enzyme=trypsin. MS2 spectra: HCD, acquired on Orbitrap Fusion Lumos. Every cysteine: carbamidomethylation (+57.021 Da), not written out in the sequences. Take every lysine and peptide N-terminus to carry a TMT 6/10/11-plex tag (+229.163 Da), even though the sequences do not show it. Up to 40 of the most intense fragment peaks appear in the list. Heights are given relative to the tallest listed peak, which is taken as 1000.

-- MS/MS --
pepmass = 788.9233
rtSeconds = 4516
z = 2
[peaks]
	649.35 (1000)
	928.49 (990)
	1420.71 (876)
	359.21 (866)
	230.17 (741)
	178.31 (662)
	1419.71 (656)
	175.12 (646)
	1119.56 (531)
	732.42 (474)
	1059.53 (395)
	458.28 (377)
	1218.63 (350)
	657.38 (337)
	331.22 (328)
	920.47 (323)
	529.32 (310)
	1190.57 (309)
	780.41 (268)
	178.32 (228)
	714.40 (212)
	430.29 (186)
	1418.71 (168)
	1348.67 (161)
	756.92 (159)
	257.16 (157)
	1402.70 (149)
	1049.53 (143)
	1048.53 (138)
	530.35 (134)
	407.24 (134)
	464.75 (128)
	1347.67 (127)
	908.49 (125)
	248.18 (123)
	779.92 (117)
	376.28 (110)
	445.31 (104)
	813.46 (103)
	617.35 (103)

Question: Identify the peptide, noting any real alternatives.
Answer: EVAQGVDMMIVR, 99%

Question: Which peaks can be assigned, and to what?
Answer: 175.12 is y1, 230.17 is intact tag, 257.16 is y2-17, 331.22 is a1, 359.21 is b1, 430.29 is a2, 458.28 is b2, 529.32 is b3, 649.35 is y5, 657.38 is b4, 714.40 is b5, 779.92 is prec-18^2+, 780.41 is prec-17^2+, 813.46 is b6, 920.47 is y8, 928.49 is b7, 1048.53 is y9, 1049.53 is y9 M+1, 1059.53 is b8, 1119.56 is y10, 1190.57 is b9, 1218.63 is y11